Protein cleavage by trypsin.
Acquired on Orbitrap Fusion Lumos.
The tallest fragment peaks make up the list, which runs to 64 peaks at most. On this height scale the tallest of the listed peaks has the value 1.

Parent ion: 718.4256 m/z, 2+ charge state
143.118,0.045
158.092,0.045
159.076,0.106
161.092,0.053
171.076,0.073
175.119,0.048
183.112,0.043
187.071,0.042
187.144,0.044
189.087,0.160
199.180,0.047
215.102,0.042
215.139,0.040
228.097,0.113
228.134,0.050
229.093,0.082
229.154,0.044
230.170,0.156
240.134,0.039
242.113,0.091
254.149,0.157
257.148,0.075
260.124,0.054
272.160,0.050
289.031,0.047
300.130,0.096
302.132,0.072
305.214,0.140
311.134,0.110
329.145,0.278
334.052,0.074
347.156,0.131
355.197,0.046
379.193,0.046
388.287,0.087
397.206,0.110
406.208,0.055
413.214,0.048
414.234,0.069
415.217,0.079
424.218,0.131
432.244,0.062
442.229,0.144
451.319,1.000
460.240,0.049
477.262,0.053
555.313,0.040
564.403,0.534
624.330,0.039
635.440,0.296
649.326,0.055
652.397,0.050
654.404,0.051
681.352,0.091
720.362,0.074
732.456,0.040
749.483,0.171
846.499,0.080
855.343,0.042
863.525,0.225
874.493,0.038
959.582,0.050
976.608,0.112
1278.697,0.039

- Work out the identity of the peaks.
  451.32 = y1 | 564.40 = y2 | 635.44 = y3 | 749.48 = y4 | 863.53 = y5 | 976.61 = y6 | 189.09 = b2 | 347.16 = b4 | 460.24 = b5 | 732.46 = y4-NH3 | 846.50 = y5-NH3 | 959.58 = y6-NH3 | 171.08 = b2-H2O | 228.10 = b3-H2O | 329.15 = b4-H2O | 442.23 = b5-H2O | 555.31 = b6-H2O | 161.09 = a2 | 432.24 = a5 | 159.08 = int TG | 187.14 = int TL-CO | 215.14 = int TL | 228.13 = int LN | 229.09 = int NN | 242.11 = int TGT-H2O | 254.15 = int GTL-H2O | 260.12 = int TGT | 272.16 = int GTL | 300.13 = int NNA | 413.21 = int LNNA | 305.21 = intact tag

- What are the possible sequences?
  1. STGTLLNNAIK(tmtpro) (99%)

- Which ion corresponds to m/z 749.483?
  That peak, m/z 749.483, is y4: the last 4 residues (NAIK), charge 1+.

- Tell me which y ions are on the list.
  y1, y2, y3, y4, y5 and y6.